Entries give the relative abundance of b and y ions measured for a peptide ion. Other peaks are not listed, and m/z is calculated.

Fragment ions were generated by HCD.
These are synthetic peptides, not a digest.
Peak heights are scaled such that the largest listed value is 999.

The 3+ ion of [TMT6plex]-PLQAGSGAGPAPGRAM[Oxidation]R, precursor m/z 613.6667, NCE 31
	968.536   999 "b9"
	911.515   666 "b8"
	840.478   666 "b7"
	832.941   666 "b16++"
	700.347   333 "y15++"
	639.403   333 "b4"
	568.366   333 "b3"
	440.307   333 "b2"
	175.119   999 "y1"

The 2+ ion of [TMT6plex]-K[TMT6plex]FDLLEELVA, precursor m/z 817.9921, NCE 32
	1446.861   10 "b8"
	1333.777   40 "b7"
	1204.734   20 "b6"
	1075.692   20 "b5"
	962.608   10 "b4"
	849.523   20 "b3"
	773.468   190 "b9++"
	723.934   719 "b8++"
	667.392   999 "b7++"
	602.871   180 "b6++"
	538.349   80 "b5++"
	189.123   20 "y2"

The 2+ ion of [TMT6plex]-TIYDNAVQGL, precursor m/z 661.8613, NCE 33
	1191.621   20 "b9"
	1134.599   20 "b8"
	1006.541   460 "b7"
	907.472   999 "b6"
	836.435   480 "b5"
	722.392   290 "b4"
	607.365   170 "b3"
	444.302   150 "b2"
	416.250   10 "y4"
	331.218   30 "b1"
	317.182   150 "y3"
	189.123   50 "y2"
	132.102   140 "y1"

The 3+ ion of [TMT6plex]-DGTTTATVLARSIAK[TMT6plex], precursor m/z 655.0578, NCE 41
	1359.852   40 "y11"
	1258.804   60 "y10"
	1187.767   80 "y9"
	1160.636   50 "b10"
	1089.599   80 "b9"
	1086.720   30 "y8"
	987.651   50 "y7"
	976.515   230 "b8"
	877.446   470 "b7"
	809.988   460 "y14++"
	794.449   80 "b14++"
	776.399   420 "b6"
	758.930   70 "b13++"
	730.954   120 "y12++"
	705.362   350 "b5"
	702.388   40 "b12++"
	680.430   130 "y11++"
	658.872   270 "b11++"
	647.429   809 "y4"
	629.906   70 "y10++"
	604.314   280 "b4"
	594.387   60 "y9++"
	560.397   340 "y3"
	543.863   70 "y8++"
	503.266   290 "b3"
	494.329   100 "y7++"
	447.313   999 "y2"
	437.787   90 "y6++"
	402.269   90 "y5++"
	402.219   190 "b2"
	376.276   969 "y1"
	345.197   699 "b1"

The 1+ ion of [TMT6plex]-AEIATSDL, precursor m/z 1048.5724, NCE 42
	715.419   10 "b5"
	614.371   100 "b4"
	543.334   200 "b3"
	430.250   999 "b2"
	301.207   370 "b1"

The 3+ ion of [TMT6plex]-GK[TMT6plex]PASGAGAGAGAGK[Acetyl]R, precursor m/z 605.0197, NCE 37
	1169.602   519 "y14"
	1001.512   260 "y12"
	914.480   370 "y11"
	819.970   340 "b15++"
	786.422   729 "y9"
	734.917   390 "b14++"
	706.407   480 "b13++"
	670.888   759 "b12++"
	658.363   729 "y7"
	642.377   490 "b11++"
	606.859   949 "b10++"
	601.342   400 "y6"
	578.348   879 "b9++"
	542.829   889 "b8++"
	530.305   440 "y5"
	514.319   500 "b7++"
	478.800   430 "b6++"
	450.289   330 "b5++"
	406.773   290 "b4++"
	322.728   549 "b2++"
	175.119   999 "y1"

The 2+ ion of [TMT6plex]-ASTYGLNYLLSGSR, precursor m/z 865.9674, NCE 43
	1556.816   50 "b13"
	1430.727   60 "y13"
	1343.695   50 "y12"
	1242.648   60 "y11"
	1099.562   130 "b8"
	1079.584   140 "y10"
	1022.563   60 "y9"
	936.499   769 "b7"
	909.479   120 "y8"
	822.456   460 "b6"
	795.436   130 "y7"
	709.372   999 "b5"
	652.350   340 "b4"
	632.373   130 "y6"
	540.296   80 "y10++"
	519.289   190 "y5"
	489.287   529 "b3"
	406.204   260 "y4"
	388.239   450 "b2"
	319.172   180 "y3"
	301.207   649 "b1"
	262.151   100 "y2"
	175.119   789 "y1"

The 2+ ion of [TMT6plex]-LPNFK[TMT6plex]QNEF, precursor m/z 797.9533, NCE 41
	1252.652   340 "y8"
	1155.600   70 "y7"
	1041.557   100 "y6"
	894.488   180 "y5"
	715.414   30 "b8++"
	701.418   150 "b4"
	650.893   50 "b7++"
	593.871   40 "b6++"
	554.350   150 "b3"
	529.842   70 "b5++"
	440.307   50 "b2"
	343.254   999 "b1"
	166.086   20 "y1"

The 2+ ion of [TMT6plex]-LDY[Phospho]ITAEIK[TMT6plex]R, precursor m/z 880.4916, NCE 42
	1585.864   50 "b9"
	1417.729   50 "y9"
	1302.702   100 "y8"
	1228.606   40 "b8"
	1115.522   140 "b7"
	1059.672   90 "y7"
	986.480   60 "b6"
	946.588   140 "y6"
	915.443   60 "b5"
	845.541   110 "y5"
	814.395   110 "b4"
	793.436   60 "b9++"
	774.503   80 "y4"
	701.311   250 "b3"
	651.855   60 "y8++"
	645.461   240 "y3"
	532.377   130 "y2"
	473.798   30 "y6++"
	458.281   979 "b2"
	343.254   999 "b1"
	175.119   470 "y1"

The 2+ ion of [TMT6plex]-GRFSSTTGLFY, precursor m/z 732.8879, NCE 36
	1283.695   20 "b10"
	1136.626   170 "b9"
	1023.542   350 "b8"
	966.521   30 "b7"
	865.473   20 "b6"
	764.425   10 "b5"
	642.351   210 "b10++"
	568.817   639 "b9++"
	512.275   999 "b8++"
	483.764   120 "b7++"
	443.293   40 "b2"
	433.240   40 "b6++"
	382.716   20 "b5++"
	329.150   290 "y2"
	182.081   130 "y1"

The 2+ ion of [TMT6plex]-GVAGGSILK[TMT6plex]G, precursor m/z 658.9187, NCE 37
	1030.646   100 "y9"
	931.577   430 "y8"
	884.540   320 "b8"
	860.540   360 "y7"
	803.519   140 "y6"
	771.456   450 "b7"
	746.497   120 "y5"
	658.372   579 "b6"
	621.403   529 "b9++"
	571.340   200 "b5"
	546.381   490 "y3"
	514.319   200 "b4"
	457.297   569 "b3"
	433.297   689 "y2"
	386.260   999 "b2"
	287.192   749 "b1"